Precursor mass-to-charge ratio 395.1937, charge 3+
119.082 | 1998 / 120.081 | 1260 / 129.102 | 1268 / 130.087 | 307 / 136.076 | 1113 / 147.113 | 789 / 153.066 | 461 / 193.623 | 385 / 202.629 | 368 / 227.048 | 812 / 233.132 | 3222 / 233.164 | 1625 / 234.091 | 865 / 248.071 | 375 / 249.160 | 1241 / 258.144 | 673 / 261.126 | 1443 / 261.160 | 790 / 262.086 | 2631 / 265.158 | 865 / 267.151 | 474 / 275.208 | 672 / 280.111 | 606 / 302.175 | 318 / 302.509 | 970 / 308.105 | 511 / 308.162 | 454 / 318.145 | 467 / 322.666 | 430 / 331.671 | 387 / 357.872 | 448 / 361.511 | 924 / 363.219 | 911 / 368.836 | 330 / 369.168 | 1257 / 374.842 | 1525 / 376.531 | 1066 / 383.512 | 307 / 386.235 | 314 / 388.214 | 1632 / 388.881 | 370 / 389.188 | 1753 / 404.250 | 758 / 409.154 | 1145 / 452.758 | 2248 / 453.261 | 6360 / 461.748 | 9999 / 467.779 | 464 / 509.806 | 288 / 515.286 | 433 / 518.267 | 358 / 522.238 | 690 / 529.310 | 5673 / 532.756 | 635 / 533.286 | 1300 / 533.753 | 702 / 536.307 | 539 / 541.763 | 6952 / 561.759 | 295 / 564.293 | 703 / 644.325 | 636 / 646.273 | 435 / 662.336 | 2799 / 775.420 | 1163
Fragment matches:
147.113  y1
275.208  y2
404.250  y3
202.629  y3++
267.151  y4++
662.336  y5
331.671  y5++
775.420  y6
388.214  y6++
461.748  y7++
541.763  y8++
361.511  y8+++
262.086  b2
409.154  b3
522.238  b4
129.102  y1-H2O
130.087  y1-NH3
193.623  y3-H2O++
515.286  y4-H2O
258.144  y4-H2O++
644.325  y5-H2O
322.666  y5-H2O++
532.756  y8-H2O++
234.091  a2
389.188  prec-H2O+++
233.164  internal FL-CO
261.160  internal FL
280.111  internal C[+57.0215]F-CO
308.105  internal C[+57.0215]F
120.081  imm F
Rank 1: TC[+57.0215]FLEEEKK
Confidence: 0.99
Molecular formula: C51H82N12O18S | Theoretical neutral mass: 1182.5591 Da | Matched intensity: 52% | Order not fixed by the main ion series: none

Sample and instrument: How were the ions fragmented? By HCD. Origin: chemical peptide synthesis.